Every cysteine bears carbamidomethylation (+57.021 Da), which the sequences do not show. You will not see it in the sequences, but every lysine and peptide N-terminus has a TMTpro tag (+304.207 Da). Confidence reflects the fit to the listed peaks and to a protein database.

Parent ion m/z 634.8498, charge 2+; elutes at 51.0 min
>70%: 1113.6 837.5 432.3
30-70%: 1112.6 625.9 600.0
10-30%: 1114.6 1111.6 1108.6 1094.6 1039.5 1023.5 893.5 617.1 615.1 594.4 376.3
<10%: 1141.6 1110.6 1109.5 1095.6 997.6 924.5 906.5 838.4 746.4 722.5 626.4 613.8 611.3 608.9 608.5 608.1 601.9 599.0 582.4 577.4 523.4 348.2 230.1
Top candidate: AFAQDSVAR
Probability: 99%
Close rivals: n/a
Molecular formula: C49[13C]7H90N14[15N]2O17
Monoisotopic mass: 1267.6845 Da
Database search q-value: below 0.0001
Protein match: Lipoprotein, putative (KY5_1926, A0A291Q681)
Taxon: Streptomyces formicae
Measured neutral mass: 1267.685 Da
Peak labels: 432.3 (y4), 746.4 (y7 +AQD), 893.5 (y8 +F), 376.3 (b1 +A), 523.4 (b2 +F), 594.4 (b3 +A), 722.5 (b4 +Q), 837.5 (b5 +D), 924.5 (b6 +S), 1023.5 (b7 +V), 1094.6 (b8 +A), 906.5 (b6-H2O), 348.2 (a1), 625.9 (precursor-H2O²⁺), 838.4 (b5 iso1), 1095.6 (b8 iso1)

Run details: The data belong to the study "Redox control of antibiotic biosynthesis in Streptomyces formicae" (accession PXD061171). The biological source of the sample is Streptomyces formicae. Sample details: material: whole-cell biomass; medium: SFM agar; time: 5 days growth. Digestion: trypsin. Which instrument and fragmentation? Orbitrap Eclipse and CID. Fragments were measured at unit resolution, so match them within 0.5 m/z.